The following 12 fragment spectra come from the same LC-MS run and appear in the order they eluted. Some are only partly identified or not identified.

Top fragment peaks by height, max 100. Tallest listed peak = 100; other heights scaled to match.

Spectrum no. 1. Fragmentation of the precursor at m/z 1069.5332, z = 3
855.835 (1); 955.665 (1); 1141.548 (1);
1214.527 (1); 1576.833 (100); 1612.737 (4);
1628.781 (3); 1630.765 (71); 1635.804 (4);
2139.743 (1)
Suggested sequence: unknown
Observed mass: 3205.578 Da

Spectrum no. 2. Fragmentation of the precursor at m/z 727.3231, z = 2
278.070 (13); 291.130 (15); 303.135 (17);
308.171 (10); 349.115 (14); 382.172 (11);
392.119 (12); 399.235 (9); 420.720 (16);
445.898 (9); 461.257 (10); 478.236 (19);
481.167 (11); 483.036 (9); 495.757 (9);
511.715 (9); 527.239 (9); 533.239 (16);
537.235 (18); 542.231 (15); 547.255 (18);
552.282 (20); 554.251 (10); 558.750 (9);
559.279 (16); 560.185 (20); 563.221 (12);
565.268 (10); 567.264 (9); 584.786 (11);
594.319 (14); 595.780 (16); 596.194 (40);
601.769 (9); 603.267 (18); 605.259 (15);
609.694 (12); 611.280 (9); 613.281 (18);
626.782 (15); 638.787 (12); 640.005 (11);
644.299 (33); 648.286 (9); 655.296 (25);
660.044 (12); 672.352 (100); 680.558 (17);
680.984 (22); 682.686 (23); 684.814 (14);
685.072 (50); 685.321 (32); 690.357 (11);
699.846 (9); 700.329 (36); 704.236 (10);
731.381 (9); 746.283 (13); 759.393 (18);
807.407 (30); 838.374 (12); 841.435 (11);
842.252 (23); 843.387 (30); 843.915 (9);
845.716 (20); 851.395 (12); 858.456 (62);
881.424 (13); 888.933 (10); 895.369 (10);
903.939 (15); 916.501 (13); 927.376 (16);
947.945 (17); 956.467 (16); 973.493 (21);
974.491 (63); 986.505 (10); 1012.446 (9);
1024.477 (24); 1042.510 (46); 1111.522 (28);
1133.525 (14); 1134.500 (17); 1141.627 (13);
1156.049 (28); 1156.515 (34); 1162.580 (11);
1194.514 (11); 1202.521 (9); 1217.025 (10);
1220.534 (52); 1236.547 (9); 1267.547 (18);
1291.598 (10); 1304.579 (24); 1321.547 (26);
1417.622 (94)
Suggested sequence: C(cam)REILSVDC(cam)STN, probability 99%
Mods: carbamidomethylation on C1 and carbamidomethylation on C9
Chemical formula: C56H96N18O23S2
Observed mass: 1452.632 Da
Order taken from the database: C1-I4, T11-N12
Peak assignments: y3-H2O at 303.14, internal REI at 399.24, b7-H2O++ at 420.72, b8-H2O++ at 478.24, y4 at 481.17, b4-NH3 at 542.23, b9-NH3++ at 558.75, b4 at 559.28, b9++ at 567.26, y5 at 596.19, b10-H2O++ at 601.77, y11-NH3++ at 638.79, b5 at 672.35, b6 at 759.39, b7-NH3 at 841.44, b7 at 858.46, y8 at 895.37, b8-NH3 at 956.47, b8 at 973.49, b9 at 1133.53, b10-H2O at 1202.52, b10 at 1220.53, b11-NH3 at 1304.58

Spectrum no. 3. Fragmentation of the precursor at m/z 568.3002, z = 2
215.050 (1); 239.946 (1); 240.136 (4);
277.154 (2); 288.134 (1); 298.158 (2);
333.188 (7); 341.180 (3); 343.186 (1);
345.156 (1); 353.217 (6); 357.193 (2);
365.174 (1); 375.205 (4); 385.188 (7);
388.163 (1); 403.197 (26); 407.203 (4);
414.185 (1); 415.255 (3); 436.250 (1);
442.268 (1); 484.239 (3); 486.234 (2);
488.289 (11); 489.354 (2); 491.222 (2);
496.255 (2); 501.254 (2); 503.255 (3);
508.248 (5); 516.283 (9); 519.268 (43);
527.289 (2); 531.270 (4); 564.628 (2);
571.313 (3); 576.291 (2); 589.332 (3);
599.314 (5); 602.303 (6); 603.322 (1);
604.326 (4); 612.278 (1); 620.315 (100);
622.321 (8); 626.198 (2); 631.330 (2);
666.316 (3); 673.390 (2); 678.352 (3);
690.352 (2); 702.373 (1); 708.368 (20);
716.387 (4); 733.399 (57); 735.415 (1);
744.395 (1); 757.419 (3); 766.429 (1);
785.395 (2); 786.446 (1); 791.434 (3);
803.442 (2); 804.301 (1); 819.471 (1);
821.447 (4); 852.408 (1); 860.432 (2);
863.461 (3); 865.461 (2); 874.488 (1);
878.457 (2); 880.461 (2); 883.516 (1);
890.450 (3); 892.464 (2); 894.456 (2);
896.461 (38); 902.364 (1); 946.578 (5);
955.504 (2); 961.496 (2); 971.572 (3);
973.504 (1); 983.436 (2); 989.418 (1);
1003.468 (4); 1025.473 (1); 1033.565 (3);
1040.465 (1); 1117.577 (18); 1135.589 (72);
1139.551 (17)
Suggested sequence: (pyro)-EKYLTWASR, probability 35%; alternatively something else, probability 65%
Observed mass: 1134.586 Da
Peak assignments: b2 at 240.14, internal YL at 277.15, internal TW at 288.13, y3 at 333.19, internal WAS at 345.16, a3 at 375.21, b3-H2O at 385.19, b3 at 403.20, a4 at 488.29, y4-H2O at 501.25, b4 at 516.28, y4 at 519.27, b5-H2O at 599.31, y5-H2O at 602.30, y5 at 620.32, y6 at 733.40, b6-H2O at 785.40, y7-H2O at 878.46, y7 at 896.46, p at 1135.59

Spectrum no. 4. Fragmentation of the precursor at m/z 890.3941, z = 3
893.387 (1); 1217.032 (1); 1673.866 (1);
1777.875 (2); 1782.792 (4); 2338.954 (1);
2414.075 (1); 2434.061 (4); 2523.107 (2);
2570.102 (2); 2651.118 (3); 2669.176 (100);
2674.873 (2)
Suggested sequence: no confident match
Observed mass: 2668.160 Da

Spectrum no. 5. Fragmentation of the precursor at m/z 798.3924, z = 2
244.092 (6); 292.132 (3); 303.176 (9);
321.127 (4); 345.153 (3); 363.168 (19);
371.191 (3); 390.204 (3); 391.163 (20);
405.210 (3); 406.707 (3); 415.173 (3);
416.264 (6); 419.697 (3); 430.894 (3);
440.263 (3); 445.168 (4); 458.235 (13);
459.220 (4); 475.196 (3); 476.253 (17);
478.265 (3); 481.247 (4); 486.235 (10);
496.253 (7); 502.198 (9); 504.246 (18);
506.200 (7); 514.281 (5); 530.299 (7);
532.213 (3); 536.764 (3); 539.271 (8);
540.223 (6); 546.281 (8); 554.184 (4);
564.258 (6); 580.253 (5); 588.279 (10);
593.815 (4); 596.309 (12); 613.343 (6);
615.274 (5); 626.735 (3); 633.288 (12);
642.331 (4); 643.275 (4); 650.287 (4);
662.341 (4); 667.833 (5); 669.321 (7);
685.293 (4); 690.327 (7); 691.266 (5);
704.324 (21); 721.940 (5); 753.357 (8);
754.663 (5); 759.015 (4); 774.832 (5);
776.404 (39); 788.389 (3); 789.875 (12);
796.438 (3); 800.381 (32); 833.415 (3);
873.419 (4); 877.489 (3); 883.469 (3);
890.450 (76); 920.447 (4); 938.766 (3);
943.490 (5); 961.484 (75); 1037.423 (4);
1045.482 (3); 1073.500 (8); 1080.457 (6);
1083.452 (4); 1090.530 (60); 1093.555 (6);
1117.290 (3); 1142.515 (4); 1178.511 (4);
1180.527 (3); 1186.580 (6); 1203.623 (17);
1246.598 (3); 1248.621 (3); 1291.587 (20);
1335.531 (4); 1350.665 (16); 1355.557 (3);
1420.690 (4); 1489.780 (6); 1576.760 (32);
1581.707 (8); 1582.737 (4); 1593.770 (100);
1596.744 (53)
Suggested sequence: unassigned
Observed mass: 1594.770 Da

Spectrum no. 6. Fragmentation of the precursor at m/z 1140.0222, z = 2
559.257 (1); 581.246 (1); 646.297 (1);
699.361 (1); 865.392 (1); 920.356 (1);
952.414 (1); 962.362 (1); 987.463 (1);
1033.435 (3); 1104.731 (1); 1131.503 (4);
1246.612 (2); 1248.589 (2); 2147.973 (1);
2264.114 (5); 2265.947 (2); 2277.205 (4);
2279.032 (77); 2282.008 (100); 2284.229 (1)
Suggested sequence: TPC(cam)TVSC(cam)NIPVVSGKEC(cam)EEI, probability 90%
Mods: carbamidomethylation on C3, carbamidomethylation on C7 and carbamidomethylation on C17
Chemical formula: C93H155N25O35S3
Observed mass: 2278.030 Da
Order taken from the database: T1-V5, C7-N8, P10-E19
Peak assignments: b5 at 559.26, b6 at 646.30, b8 at 920.36, b9 at 1033.44, p-NH3++ at 1131.50, y11 at 1246.61, b19 at 2147.97

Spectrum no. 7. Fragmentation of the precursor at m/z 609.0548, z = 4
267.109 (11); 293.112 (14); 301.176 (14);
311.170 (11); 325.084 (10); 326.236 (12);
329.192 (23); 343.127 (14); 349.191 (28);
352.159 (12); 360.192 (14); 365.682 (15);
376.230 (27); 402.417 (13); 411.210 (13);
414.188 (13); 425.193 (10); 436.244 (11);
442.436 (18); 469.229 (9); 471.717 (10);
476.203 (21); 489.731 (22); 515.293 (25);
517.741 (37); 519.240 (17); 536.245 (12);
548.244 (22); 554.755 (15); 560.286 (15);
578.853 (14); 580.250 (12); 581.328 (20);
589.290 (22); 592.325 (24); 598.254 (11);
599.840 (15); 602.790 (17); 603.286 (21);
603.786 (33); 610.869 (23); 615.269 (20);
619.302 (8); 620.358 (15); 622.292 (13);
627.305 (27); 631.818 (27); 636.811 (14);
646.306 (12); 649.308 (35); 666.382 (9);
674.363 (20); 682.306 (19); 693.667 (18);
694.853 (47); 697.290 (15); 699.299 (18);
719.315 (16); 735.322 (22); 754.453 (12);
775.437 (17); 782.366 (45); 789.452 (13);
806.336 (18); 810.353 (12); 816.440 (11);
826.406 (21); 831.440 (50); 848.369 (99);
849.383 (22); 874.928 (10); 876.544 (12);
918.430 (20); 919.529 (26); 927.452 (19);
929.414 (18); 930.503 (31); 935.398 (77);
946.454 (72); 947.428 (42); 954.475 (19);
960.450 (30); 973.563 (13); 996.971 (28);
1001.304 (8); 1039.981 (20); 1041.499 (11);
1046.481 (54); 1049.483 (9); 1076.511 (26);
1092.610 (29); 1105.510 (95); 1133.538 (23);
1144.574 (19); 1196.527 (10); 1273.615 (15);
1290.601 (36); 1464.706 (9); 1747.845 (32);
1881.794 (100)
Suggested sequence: no peptide assigned
Observed mass: 2432.190 Da

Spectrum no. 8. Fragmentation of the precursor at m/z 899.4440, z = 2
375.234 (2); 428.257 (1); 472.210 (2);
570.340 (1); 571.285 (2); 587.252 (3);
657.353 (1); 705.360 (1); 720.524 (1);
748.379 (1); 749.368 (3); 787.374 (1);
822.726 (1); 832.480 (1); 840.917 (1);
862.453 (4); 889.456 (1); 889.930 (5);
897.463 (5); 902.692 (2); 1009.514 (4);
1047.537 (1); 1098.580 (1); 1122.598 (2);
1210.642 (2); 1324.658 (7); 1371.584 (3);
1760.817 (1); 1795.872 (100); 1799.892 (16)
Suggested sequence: DNSKNTLYLQMN(deam)SLR, probability 35%; alternatively DNSKNTLYLQ(deam)MNSLR, probability 15%; alternatively something else, probability 50%
These differ only in where the modification sits.
Observed mass: 1796.873 Da
Peak assignments under the best match: y3 at 375.23, y6 at 749.37, y7 at 862.45

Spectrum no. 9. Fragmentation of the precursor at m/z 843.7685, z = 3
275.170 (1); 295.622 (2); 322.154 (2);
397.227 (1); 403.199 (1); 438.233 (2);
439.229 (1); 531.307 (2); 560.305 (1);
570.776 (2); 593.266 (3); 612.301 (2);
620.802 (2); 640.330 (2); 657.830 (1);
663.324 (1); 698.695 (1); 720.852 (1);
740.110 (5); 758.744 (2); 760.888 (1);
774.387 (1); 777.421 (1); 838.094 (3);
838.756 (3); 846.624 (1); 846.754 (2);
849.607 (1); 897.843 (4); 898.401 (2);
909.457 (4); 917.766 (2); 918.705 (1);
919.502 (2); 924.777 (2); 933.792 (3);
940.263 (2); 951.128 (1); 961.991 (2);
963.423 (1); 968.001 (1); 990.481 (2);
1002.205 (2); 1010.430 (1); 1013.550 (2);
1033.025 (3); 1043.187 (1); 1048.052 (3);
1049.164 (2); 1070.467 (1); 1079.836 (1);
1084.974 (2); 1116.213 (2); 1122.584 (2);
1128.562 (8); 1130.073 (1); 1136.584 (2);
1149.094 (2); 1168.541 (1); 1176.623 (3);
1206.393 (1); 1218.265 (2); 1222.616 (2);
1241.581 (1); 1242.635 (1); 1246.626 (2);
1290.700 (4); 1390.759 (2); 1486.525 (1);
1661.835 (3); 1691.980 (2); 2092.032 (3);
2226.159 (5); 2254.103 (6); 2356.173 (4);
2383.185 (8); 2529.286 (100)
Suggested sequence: (cam)-YRTDTGFLQTLGHNLFGIYQK, probability 35%; alternatively something else, probability 65%
Observed mass: 2528.284 Da
Peak assignments: y2 at 275.17, y3 at 438.23, y9++ at 560.31, b4 at 593.27, b10++ at 620.80, b13++ at 774.39, p-NH3+++ at 838.09, b7 at 898.40, y10 at 1176.62, y12 at 1390.76, b14 at 1661.84, b18 at 2092.03, b20 at 2383.19, p at 2529.29

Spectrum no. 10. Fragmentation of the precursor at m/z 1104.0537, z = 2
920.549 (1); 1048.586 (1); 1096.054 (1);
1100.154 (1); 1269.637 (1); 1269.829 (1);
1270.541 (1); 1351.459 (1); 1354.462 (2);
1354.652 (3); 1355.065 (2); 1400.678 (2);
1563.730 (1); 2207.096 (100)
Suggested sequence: LIAFAQYLQQC(cam)PFEDHVK, probability 60%; alternatively something else, probability 40%
Observed mass: 2206.093 Da
Peak assignments: b9 at 1048.59, y10-NH3 at 1270.54, y11 at 1400.68, y12 at 1563.73, p at 2207.10

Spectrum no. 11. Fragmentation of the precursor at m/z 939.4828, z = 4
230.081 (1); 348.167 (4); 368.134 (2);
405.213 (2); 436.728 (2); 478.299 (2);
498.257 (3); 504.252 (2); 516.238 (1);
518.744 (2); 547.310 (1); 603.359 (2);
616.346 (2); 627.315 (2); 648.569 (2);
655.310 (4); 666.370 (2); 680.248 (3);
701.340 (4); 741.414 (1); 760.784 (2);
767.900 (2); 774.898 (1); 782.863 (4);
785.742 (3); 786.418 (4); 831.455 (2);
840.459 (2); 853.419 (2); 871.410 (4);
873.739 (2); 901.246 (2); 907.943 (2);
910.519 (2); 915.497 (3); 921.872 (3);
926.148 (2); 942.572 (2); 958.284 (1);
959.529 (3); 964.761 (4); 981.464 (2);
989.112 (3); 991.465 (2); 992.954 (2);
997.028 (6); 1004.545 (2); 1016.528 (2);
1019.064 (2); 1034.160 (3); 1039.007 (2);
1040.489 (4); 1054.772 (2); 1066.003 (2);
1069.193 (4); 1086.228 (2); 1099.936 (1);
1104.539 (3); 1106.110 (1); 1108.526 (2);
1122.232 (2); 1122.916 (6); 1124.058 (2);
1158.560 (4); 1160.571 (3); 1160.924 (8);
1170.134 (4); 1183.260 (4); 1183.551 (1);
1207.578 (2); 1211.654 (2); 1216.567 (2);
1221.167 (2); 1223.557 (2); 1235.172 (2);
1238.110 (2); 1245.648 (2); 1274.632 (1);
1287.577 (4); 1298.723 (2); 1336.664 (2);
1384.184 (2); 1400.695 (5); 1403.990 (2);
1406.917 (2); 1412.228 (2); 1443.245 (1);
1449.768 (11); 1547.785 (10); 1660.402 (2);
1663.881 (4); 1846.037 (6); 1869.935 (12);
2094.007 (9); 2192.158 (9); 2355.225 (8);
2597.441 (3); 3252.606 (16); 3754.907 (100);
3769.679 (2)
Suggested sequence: (cam)-FKDLGEENFKALVLIAFAQYLQQC(cam)PFEDHVK, probability 20%; alternatively FK(cam)DLGEENFKALVLIAFAQYLQQC(cam)PFEDHVK, probability 5%; alternatively FKDLGEENFK(cam)ALVLIAFAQYLQQC(cam)PFEDHVK, probability 5%; alternatively something else, probability 70%
These differ only in where the modification sits.
Observed mass: 3753.902 Da
Peak assignments under the best match: y8++ at 516.24, y5 at 627.32, b13++ at 774.90, b20+++ at 785.74, b14++ at 831.46, y7-H2O at 853.42, b17++ at 997.03, y17-NH3++ at 1039.01, y21++ at 1245.65, y10 at 1287.58, b11 at 1336.66, b16 at 1846.04, y17 at 2094.01, b19 at 2192.16, b20 at 2355.23, p at 3754.91

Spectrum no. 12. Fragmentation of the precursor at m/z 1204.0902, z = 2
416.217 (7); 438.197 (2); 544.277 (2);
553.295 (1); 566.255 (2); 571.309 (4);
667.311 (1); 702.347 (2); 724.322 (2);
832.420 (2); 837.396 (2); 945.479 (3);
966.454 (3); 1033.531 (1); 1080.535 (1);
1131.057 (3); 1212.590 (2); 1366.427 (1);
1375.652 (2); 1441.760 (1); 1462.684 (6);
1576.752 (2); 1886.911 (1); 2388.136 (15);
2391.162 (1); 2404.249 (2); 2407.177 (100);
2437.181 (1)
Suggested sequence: unassigned
Observed mass: 2406.166 Da

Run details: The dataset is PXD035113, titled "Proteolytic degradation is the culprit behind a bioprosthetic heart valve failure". Sample source (organism): Homo sapiens. The peptides come from proteins digested with trypsin. Acquisition instrument: maXis.